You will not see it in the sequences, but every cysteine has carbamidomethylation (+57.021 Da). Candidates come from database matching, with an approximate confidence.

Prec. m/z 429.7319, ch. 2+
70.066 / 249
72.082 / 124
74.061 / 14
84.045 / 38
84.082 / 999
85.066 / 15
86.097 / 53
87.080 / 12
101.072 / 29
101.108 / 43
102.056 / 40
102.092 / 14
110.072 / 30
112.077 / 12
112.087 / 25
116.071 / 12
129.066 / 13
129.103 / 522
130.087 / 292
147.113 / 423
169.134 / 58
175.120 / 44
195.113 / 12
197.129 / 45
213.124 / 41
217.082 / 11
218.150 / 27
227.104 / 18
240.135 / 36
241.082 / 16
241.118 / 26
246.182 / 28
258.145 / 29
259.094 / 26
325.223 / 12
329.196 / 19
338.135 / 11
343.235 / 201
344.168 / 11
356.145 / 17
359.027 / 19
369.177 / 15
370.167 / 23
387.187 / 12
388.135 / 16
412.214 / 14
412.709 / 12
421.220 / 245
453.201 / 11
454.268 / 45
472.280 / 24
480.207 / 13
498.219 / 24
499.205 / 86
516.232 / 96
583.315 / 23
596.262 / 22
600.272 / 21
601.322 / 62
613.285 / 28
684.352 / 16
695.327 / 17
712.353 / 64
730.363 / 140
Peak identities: y(1) (147.11), y(2) (246.18), y(3) (343.24), y(4) (472.28), y(5) (601.32), y(6) (730.36), b(2) (258.15), b(3) (387.19), b(4) (516.23), b(5) (613.29), b(6) (712.35), y(1)-H2O (129.10), y(1)-NH3 (130.09), y(3)-H2O (325.22), y(4)-H2O (454.27), y(5)-H2O (583.32), b(2)-H2O (240.14), b(2)-NH3 (241.12), b(3)-H2O (369.18), b(4)-H2O (498.22), b(4)-NH3 (499.21), b(5)-NH3 (596.26), b(6)-NH3 (695.33), a(1) (101.11), p-NH3²⁺ (421.22), int PV-CO (169.13), int PV (197.13), int EP (227.10), int EE-H2O (241.08), int EE (259.09), int EEP-H2O (338.14), int EEP (356.15), int EEE (388.14), Imm-P (70.07), Imm-V (72.08), Imm-E-H2O (84.05), Imm-K-NH3 (84.08), Imm-E (102.06)
ID: KEEEPVK [very high]
Precursor error: -0.2 ppm | Share of listed intensity explained: 89% | Bonds covered: 6 of 6 | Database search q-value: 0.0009 | Neutral mass: 857.449 Da | Residues whose order the peaks leave open: none

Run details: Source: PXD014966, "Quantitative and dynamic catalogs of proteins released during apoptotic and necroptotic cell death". The sample derives from Homo sapiens. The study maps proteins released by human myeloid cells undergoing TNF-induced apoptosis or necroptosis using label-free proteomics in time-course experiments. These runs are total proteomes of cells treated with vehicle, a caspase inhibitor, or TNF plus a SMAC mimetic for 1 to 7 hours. The proteins had been digested by trypsin. The technique used to fragment the peptides was HCD.